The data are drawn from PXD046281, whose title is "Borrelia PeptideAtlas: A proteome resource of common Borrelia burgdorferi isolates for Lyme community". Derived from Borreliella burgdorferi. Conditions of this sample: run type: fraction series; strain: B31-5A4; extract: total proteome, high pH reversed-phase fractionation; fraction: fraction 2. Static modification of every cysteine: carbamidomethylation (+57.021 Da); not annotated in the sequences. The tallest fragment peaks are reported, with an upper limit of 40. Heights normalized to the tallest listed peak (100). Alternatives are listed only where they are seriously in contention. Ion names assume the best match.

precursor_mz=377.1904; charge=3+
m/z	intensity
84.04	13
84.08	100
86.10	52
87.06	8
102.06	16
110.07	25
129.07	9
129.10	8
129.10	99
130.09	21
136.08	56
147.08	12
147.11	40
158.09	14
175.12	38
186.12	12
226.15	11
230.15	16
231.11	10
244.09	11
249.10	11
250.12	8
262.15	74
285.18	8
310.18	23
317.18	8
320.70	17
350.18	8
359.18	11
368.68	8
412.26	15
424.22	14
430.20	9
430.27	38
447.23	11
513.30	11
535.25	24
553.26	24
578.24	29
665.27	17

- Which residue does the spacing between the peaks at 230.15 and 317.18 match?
  Difference 87.03, in line with serine (S) (residue mass 87.03).

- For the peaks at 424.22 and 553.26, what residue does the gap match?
  The spacing comes out at 129.04. That corresponds to glutamate (E), residue mass 129.04.

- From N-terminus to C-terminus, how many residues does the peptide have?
  A total of 9 residues.

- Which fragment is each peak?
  {"147.11": "y(1)", "310.18": "y(2)", "424.22": "y(3)", "553.26": "y(4)", "230.15": "b(2)", "317.18": "b(3)", "430.27": "b(4)", "129.10": "y(1)-H2O", "130.09": "y(1)-NH3", "147.08": "y(2)-NH3++", "535.25": "y(4)-H2O", "412.26": "b(4)-H2O", "513.30": "b(5)-CH4SO", "84.04": "E-H2O immonium", "84.08": "K-NH3 immonium", "86.10": "L/I immonium", "87.06": "N immonium", "102.06": "E immonium", "136.08": "Y immonium"}

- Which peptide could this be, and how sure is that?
  KTSLM(ox)ENYK 99%

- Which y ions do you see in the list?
  y1, y2, y3 and y4.

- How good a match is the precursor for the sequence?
  The deviation from the calculated m/z of 377.1901 is +0.8 ppm.